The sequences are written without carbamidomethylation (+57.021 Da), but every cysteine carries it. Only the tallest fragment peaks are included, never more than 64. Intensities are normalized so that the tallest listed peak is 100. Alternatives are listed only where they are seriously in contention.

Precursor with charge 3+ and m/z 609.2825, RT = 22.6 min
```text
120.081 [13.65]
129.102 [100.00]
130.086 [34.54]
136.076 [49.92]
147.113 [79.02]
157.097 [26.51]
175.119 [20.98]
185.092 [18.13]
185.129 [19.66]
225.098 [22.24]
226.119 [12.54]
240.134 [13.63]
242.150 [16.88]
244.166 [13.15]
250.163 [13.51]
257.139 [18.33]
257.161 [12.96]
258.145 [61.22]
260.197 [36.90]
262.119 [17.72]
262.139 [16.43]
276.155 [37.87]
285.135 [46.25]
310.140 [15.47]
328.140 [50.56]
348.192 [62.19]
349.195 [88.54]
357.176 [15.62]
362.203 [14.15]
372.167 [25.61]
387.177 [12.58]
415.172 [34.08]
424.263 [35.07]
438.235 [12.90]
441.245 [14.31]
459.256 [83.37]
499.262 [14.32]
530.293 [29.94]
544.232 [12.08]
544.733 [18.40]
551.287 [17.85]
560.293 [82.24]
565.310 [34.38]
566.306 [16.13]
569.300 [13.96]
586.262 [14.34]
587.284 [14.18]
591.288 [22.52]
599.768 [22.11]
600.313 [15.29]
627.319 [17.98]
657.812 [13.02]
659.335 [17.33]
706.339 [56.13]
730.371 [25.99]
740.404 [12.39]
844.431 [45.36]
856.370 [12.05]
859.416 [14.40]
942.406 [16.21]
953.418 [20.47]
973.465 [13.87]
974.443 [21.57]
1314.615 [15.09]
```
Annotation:
147.113: y1 +K
362.203: y3 +SQ
459.256: y4 +P
530.293: y5 +A
659.335: y6 +E
730.371: y7 +A
859.416: y8 +E
974.443: y9 +D
1314.615: y12 +PDK
657.812: y12^2
706.339: y13^2 +P
328.140: b2 +(carb)-FH
415.172: b3 +S
129.102: y1-18
130.086: y1-17
257.161: y2-18
258.145: y2-17
441.245: y4-18
257.139: y5-17^2
357.176: y7-17^2
387.177: a3
310.140: internal-PPD
438.235: internal-PPDK
120.081: imm F
Possible sequences:
1. (carb)-FHSPPDKDEAEAPSQK [99%]
Elemental formula: C78H116N22O29 | Intensity explained: 43% | Species: Homo sapiens | Residues the ladder does not order: F1-H2, P5-K7, S14-Q15

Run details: Origin (species): Homo sapiens. Experimental condition: clinical group: histologically normal; time: adult; material: CD4+ T cells; extract: basic reversed-phase peptide fractionation; method: basic reversed-phase fractionation, LTQ Orbitrap Elite; fraction: 07. Peptides were generated by digestion with trypsin. Ion dissociation was performed by HCD.